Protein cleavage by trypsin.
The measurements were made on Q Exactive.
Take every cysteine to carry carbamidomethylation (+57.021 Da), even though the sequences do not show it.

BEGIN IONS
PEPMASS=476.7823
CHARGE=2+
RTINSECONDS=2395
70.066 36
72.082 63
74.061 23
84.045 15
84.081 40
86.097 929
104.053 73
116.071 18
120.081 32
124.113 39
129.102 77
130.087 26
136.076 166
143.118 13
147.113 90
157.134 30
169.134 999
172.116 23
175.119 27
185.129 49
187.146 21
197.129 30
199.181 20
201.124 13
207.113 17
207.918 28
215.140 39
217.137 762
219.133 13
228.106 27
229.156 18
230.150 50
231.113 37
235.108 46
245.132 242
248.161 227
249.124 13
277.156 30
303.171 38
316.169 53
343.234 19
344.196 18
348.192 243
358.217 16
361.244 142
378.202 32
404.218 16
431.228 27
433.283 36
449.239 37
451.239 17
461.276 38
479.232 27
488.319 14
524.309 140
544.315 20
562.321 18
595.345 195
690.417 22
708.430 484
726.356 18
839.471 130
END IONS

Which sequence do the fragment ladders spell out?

The uncharged mass of the precursor at m/z 476.7823 (2+) is 951.550 Da.

y-ion series, C-terminus onward, starting at 19.018 (water plus a proton):
y1 147.113: +128.095 = K
y2 248.161: +101.048 = T
y3 361.244: +113.083 = L/I
y4 524.309: +163.065 = Y
y5 595.345: +71.036 = A
y6 708.430: +113.085 = L/I
y7 839.471: +131.041 = M
Gap between the last y ion and the whole peptide (MH+): 113.09 = L/I

Reading the b ions from the N-terminus, with a proton (1.007) as the start:
b2 245.132: +244.125 = a gap that fits F + P, or L/I + M (order open)
b3 358.217: +113.085 = L/I

Record: peptide LMLAYLTK, matched; mass 951.546 Da, calculated. Telling L from I takes more than these masses.

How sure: very high
Identified fragments:
74.061 immonium T
84.081 immonium K-NH3
86.097 immonium L/I
104.053 immonium M
129.102 y1-H2O
130.087 y1-NH3
136.076 immonium Y
147.113 y1
157.134 internal-LA-CO
185.129 internal-LA
187.146 internal-LT-CO
197.129 internal-LT-H2O
207.113 internal-AY-CO
215.140 internal-LT
217.137 a2
230.150 y2-H2O
235.108 internal-AY
245.132 b2
248.161 y2
277.156 internal-YL
316.169 internal-MLA
343.234 y3-H2O
348.192 internal-LAY
358.217 b3
361.244 y3
378.202 internal-YLT
449.239 internal-AYLT
461.276 internal-LAYL
479.232 internal-MLAY
524.309 y4
595.345 y5
690.417 y6-H2O
708.430 y6
839.471 y7